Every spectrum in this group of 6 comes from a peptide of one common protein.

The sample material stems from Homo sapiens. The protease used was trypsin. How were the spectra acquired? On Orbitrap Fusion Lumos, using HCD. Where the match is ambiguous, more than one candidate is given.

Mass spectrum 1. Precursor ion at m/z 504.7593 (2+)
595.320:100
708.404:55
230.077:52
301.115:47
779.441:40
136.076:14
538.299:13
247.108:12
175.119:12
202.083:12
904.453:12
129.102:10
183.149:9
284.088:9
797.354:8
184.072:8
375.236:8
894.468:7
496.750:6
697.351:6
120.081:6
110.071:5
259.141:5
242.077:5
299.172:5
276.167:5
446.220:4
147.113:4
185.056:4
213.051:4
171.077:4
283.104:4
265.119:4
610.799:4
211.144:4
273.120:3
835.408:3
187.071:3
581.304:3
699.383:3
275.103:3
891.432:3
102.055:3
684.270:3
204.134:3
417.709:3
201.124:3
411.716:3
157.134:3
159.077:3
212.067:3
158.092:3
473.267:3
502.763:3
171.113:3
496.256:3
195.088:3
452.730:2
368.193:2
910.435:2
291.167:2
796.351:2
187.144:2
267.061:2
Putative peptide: NDALGYVTR
Certainty: almost certain, 99%
Alternatives: nothing close
Fragment ions:
595.320:100 y5
708.404:55 y6
230.077:52 b2
301.115:47 b3
779.441:40 y7
136.076:14 imm Y
538.299:13 y4
247.108:12 ?
175.119:12 y1
202.083:12 a2
904.453:12 ?
129.102:10 ?
183.149:9 ?
284.088:9 b3-17
797.354:8 ?
184.072:8 ?
375.236:8 y3
894.468:7 y8
496.750:6 ?
697.351:6 ?
120.081:6 ?
110.071:5 ?
259.141:5 y2-17
242.077:5 ?
299.172:5 ?
276.167:5 y2
446.220:4 ?
147.113:4 ?
185.056:4 ?
213.051:4 b2-17
171.077:4 ?
283.104:4 b3-18
265.119:4 ?
610.799:4 ?
211.144:4 ?
273.120:3 a3
835.408:3 ?
187.071:3 internal DA
581.304:3 ?
699.383:3 ?
275.103:3 ?
891.432:3 ?
102.055:3 ?
684.270:3 ?
204.134:3 ?
417.709:3 ?
201.124:3 internal VT
411.716:3 ?
157.134:3 ?
159.077:3 internal DA-28
212.067:3 b2-18
158.092:3 y1-17
473.267:3 ?
502.763:3 ?
171.113:3 internal LG
496.256:3 ?
195.088:3 ?
452.730:2 ?
368.193:2 ?
910.435:2 ?
291.167:2 ?
796.351:2 ?
187.144:2 ?
267.061:2 ?

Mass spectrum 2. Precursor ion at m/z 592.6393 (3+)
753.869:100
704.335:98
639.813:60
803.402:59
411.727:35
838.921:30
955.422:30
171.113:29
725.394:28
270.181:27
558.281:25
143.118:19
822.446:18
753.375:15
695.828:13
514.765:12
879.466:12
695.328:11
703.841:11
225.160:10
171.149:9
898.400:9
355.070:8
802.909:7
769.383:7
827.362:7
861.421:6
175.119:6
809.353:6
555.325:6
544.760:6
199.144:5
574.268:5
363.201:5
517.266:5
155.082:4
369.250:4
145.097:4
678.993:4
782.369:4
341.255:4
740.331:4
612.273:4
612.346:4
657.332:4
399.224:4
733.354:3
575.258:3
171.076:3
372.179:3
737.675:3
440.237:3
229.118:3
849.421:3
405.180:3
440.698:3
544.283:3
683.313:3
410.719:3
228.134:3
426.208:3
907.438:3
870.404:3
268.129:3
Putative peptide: VAVVQ[+0.9840]YSGTGQQRPER
Certainty: almost certain, 99%
Alternatives: nothing close
Fragment ions:
753.869:100 y13(2+)
704.335:98 y12(2+)
639.813:60 y11(2+)
803.402:59 y14(2+)
411.727:35 ?
838.921:30 y15(2+)
955.422:30 ?
171.113:29 b2
725.394:28 ?
270.181:27 b3
558.281:25 y10(2+)
143.118:19 a2
822.446:18 ?
753.375:15 ?
695.828:13 y12-17(2+)
514.765:12 y9(2+)
879.466:12 ?
695.328:11 y12-18(2+)
703.841:11 ?
225.160:10 ?
171.149:9 internal VV-28
898.400:9 ?
355.070:8 ?
802.909:7 ?
769.383:7 ?
827.362:7 ?
861.421:6 ?
175.119:6 y1
809.353:6 ?
555.325:6 ?
544.760:6 ?
199.144:5 internal VV
574.268:5 ?
363.201:5 ?
517.266:5 ?
155.082:4 ?
369.250:4 b4
145.097:4 ?
678.993:4 ?
782.369:4 ?
341.255:4 a4
740.331:4 ?
612.273:4 ?
612.346:4 ?
657.332:4 ?
399.224:4 internal AVVQ[+0.9840]
733.354:3 ?
575.258:3 ?
171.076:3 ?
372.179:3 ?
737.675:3 ?
440.237:3 ?
229.118:3 internal VQ[+0.9840]
849.421:3 ?
405.180:3 ?
440.698:3 ?
544.283:3 ?
683.313:3 ?
410.719:3 ?
228.134:3 ?
426.208:3 ?
907.438:3 ?
870.404:3 ?
268.129:3 ?

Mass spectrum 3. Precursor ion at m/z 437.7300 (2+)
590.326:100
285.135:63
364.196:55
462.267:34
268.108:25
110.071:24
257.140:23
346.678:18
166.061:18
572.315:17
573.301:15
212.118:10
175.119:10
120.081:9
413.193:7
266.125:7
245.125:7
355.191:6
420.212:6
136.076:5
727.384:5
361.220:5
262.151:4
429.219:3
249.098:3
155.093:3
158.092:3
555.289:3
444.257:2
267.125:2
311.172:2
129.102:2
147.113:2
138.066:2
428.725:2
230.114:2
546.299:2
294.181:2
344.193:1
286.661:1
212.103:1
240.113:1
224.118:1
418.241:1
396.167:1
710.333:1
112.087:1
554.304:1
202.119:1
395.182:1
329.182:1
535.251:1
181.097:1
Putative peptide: FHQTVSR
Certainty: almost certain, 99%
Alternatives: nothing close
Fragment ions:
590.326:100 y5
285.135:63 b2
364.196:55 y6(2+)
462.267:34 y4
268.108:25 ?
110.071:24 imm H
257.140:23 a2
346.678:18 ?
166.061:18 ?
572.315:17 y5-18
573.301:15 y5-17
212.118:10 ?
175.119:10 y1
120.081:9 imm F
413.193:7 b3
266.125:7 internal HQ
245.125:7 y2-17
355.191:6 y6-18(2+)
420.212:6 ?
136.076:5 ?
727.384:5 y6
361.220:5 y3
262.151:4 y2
429.219:3 parent-17(2+)
249.098:3 ?
155.093:3 ?
158.092:3 y1-17
555.289:3 ?
444.257:2 y4-18
267.125:2 b2-18
311.172:2 internal QTV-18
129.102:2 ?
147.113:2 ?
138.066:2 ?
428.725:2 parent-18(2+)
230.114:2 internal QT
546.299:2 ?
294.181:2 ?
344.193:1 y3-17
286.661:1 y5-18(2+)
212.103:1 internal QT-18
240.113:1 ?
224.118:1 ?
418.241:1 ?
396.167:1 b3-17
710.333:1 ?
112.087:1 imm R-17
554.304:1 ?
202.119:1 internal QT-28
395.182:1 b3-18
329.182:1 internal QTV
535.251:1 ?
181.097:1 ?

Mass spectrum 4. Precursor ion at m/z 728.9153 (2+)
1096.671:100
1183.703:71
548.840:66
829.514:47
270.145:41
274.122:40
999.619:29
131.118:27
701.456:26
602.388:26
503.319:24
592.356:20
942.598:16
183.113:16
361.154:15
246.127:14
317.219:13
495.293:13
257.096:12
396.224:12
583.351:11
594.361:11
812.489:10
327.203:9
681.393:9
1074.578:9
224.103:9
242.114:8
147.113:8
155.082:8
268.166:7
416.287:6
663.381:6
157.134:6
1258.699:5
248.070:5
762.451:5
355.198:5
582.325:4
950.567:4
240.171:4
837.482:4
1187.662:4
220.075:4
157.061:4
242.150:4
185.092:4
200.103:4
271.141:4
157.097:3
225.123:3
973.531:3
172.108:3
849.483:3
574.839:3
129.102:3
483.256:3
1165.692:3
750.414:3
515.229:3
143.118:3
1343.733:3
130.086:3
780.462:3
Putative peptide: LC[+57.0215]SPGIQVVSVGIK
Certainty: almost certain, 99%
Alternatives: nothing close
Fragment ions:
1096.671:100 y11
1183.703:71 y12
548.840:66 y11(2+)
829.514:47 y8
270.145:41 ?
274.122:40 b2
999.619:29 y10
131.118:27 ?
701.456:26 y7
602.388:26 y6
503.319:24 y5
592.356:20 y12(2+)
942.598:16 y9
183.113:16 ?
361.154:15 b3
246.127:14 a2
317.219:13 y3
495.293:13 internal PGIQV
257.096:12 ?
396.224:12 internal PGIQ
583.351:11 y12-18(2+)
594.361:11 internal PGIQVV
812.489:10 y8-17
327.203:9 internal QVV
681.393:9 ?
1074.578:9 ?
224.103:9 internal SPG-18
242.114:8 internal SPG
147.113:8 y1
155.082:8 internal PG
268.166:7 internal PGI
416.287:6 y4
663.381:6 ?
157.134:6 ?
1258.699:5 ?
248.070:5 internal C[+57.0215]S
762.451:5 ?
355.198:5 internal SPGI
582.325:4 ?
950.567:4 ?
240.171:4 ?
837.482:4 ?
1187.662:4 ?
220.075:4 internal C[+57.0215]S-28
157.061:4 ?
242.150:4 internal IQ
185.092:4 internal SP
200.103:4 ?
271.141:4 ?
157.097:3 internal VG
225.123:3 ?
973.531:3 ?
172.108:3 ?
849.483:3 ?
574.839:3 ?
129.102:3 y1-18
483.256:3 ?
1165.692:3 y12-18
750.414:3 ?
515.229:3 b5
143.118:3 ?
1343.733:3 y13
130.086:3 y1-17
780.462:3 ?

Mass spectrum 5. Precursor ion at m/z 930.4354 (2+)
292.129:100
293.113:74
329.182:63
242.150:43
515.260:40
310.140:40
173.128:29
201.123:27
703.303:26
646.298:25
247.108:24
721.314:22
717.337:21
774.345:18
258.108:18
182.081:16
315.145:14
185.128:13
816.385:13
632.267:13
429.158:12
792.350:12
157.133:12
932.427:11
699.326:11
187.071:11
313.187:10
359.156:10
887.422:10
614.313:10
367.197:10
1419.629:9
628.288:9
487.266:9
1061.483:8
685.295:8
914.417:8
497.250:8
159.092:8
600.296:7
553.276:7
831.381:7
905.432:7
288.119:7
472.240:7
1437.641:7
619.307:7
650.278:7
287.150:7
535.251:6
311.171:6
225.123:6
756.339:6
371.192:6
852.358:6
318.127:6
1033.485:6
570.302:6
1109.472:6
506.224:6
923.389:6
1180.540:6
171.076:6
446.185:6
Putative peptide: SLQWMAGGTFTGEALQY
Certainty: almost certain, 99%
Alternatives: nothing close
Fragment ions:
292.129:100 y2-18
293.113:74 y2-17
329.182:63 b3
242.150:43 internal LQ
515.260:40 b4
310.140:40 y2
173.128:29 a2
201.123:27 b2
703.303:26 ?
646.298:25 b5
247.108:24 ?
721.314:22 ?
717.337:21 b6
774.345:18 ?
258.108:18 internal GEA
182.081:16 y1
315.145:14 internal QW
185.128:13 internal AL
816.385:13 ?
632.267:13 ?
429.158:12 ?
792.350:12 ?
157.133:12 internal AL-28
932.427:11 b9
699.326:11 b6-18
187.071:11 internal GE
313.187:10 internal ALQ
359.156:10 internal TGEA
887.422:10 ?
614.313:10 ?
367.197:10 ?
1419.629:9 b14-18
628.288:9 b5-18
487.266:9 a4
1061.483:8 b10-18
685.295:8 ?
914.417:8 b9-18
497.250:8 b4-18
159.092:8 imm W
600.296:7 ?
553.276:7 ?
831.381:7 b8
905.432:7 ?
288.119:7 internal TGE
472.240:7 ?
1437.641:7 b14
619.307:7 ?
650.278:7 ?
287.150:7 internal QW-28
535.251:6 ?
311.171:6 b3-18
225.123:6 ?
756.339:6 ?
371.192:6 internal GEAL
852.358:6 ?
318.127:6 internal WM
1033.485:6 ?
570.302:6 ?
1109.472:6 ?
506.224:6 ?
923.389:6 ?
1180.540:6 b11
171.076:6 ?
446.185:6 internal QWM

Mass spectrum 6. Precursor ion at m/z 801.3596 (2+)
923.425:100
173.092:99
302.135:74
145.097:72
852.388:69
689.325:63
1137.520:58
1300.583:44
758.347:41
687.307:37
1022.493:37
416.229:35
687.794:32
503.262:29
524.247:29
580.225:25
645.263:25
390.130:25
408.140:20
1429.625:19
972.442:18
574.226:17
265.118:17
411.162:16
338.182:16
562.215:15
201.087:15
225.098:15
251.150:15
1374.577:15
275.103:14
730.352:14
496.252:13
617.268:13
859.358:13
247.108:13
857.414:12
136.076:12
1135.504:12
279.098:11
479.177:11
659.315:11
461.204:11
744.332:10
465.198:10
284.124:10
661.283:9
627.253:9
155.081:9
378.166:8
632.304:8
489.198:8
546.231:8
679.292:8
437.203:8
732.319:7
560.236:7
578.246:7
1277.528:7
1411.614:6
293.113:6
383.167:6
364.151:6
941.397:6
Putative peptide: TAEYDVAYGESHLF
Certainty: almost certain, 99%
Alternatives: nothing close
Fragment ions:
923.425:100 y8
173.092:99 b2
302.135:74 b3
145.097:72 a2
852.388:69 y7
689.325:63 y6
1137.520:58 y10
1300.583:44 y11
758.347:41 ?
687.307:37 ?
1022.493:37 y9
416.229:35 y3
687.794:32 ?
503.262:29 y4
524.247:29 ?
580.225:25 b5
645.263:25 ?
390.130:25 internal EYD-18
408.140:20 internal EYD
1429.625:19 y12
972.442:18 ?
574.226:17 ?
265.118:17 internal EY-28
411.162:16 internal GESH
338.182:16 internal SHL
562.215:15 b5-18
201.087:15 internal AE
225.098:15 internal SH
251.150:15 internal HL
1374.577:15 ?
275.103:14 internal EY-18
730.352:14 ?
496.252:13 ?
617.268:13 ?
859.358:13 ?
247.108:13 ?
857.414:12 ?
136.076:12 imm Y
1135.504:12 ?
279.098:11 internal YD
479.177:11 internal AEYD
659.315:11 ?
461.204:11 ?
744.332:10 ?
465.198:10 b4
284.124:10 b3-18
661.283:9 b6-18
627.253:9 ?
155.081:9 b2-18
378.166:8 internal YDV
632.304:8 y5
489.198:8 ?
546.231:8 ?
679.292:8 b6
437.203:8 a4
732.319:7 b7-18
560.236:7 ?
578.246:7 ?
1277.528:7 ?
1411.614:6 y12-18
293.113:6 internal EY
383.167:6 ?
364.151:6 internal AEY
941.397:6 ?

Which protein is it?
Collagen alpha-1(VI) chain (COL6A1, P12109).

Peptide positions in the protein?
SLQWMAGGTFTGEALQY (693-709), LCSPGIQVVSVGIK (744-757), VAVVQYSGTGQQRPER (873-888), NDALGYVTR (917-925), TAEYDVAYGESHLF (991-1004), FHQTVSR (1017-1023).

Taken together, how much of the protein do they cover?
Coverage by residue: 77 of 1028 (7%).